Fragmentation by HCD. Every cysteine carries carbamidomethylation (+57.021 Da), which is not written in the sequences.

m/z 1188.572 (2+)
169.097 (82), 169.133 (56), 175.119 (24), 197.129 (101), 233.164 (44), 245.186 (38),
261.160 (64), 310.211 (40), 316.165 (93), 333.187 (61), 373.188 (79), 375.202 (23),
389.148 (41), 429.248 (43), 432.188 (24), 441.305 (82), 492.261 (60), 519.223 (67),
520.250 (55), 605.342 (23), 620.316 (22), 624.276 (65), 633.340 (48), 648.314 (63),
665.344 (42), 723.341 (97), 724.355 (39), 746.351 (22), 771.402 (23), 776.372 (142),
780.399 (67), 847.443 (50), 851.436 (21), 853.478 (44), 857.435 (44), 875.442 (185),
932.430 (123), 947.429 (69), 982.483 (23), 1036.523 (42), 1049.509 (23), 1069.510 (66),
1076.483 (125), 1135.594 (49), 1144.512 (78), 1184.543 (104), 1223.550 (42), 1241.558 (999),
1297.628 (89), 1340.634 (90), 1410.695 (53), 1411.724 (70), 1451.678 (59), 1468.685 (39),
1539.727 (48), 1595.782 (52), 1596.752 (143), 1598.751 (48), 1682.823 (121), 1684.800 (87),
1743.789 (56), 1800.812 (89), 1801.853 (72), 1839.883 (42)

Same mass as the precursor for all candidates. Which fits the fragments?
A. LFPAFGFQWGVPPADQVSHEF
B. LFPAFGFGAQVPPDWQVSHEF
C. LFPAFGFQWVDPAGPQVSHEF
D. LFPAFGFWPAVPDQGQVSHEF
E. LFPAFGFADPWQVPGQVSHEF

Option B. Matched b and y fragment ions: 11 for A, 18 for B, 11 for C, 10 for D and 12 for E.

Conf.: 99%
Fragment ions:
432.188	y(3) +HEF
519.223	y(4) +S
746.351	y(6) +QV
932.430	y(7) +W
1144.512	y(9) +PD
1241.558	y(10) +P
1340.634	y(11) +V
1468.685	y(12) +Q
1539.727	y(13) +A
1596.752	y(14) +G
1743.789	y(15) +F
1800.812	y(16) +G
261.160	b(2) +LF
429.248	b(4) +PA
633.340	b(6) +FG
780.399	b(7) +F
1036.523	b(10) +GAQ
1135.594	b(11) +V
1223.550	y(10)-H2O
1451.678	y(12)-NH3
1049.509	y(19)-H2O++
233.164	a(2)
605.342	a(6)
169.097	int(PA)
169.133	int(VP-CO)
197.129	int(VP)
316.165	int(FPA)
373.188	int(PAFG)
624.276	int(PPDWQ)
723.341	int(PPDWQV)
Further peaks fit a co-eluting peptide: LCDFGVSGQLIDSMANSFVGTR/2 at m/z 1187.56, with y(1) 175.119, y(3) 333.187, b(3) 389.148, y(8) 851.436, y(9) 982.483, y(10) 1069.510, y(11) 1184.543, y(12) 1297.628, y(15) 1595.782, y(16) 1682.823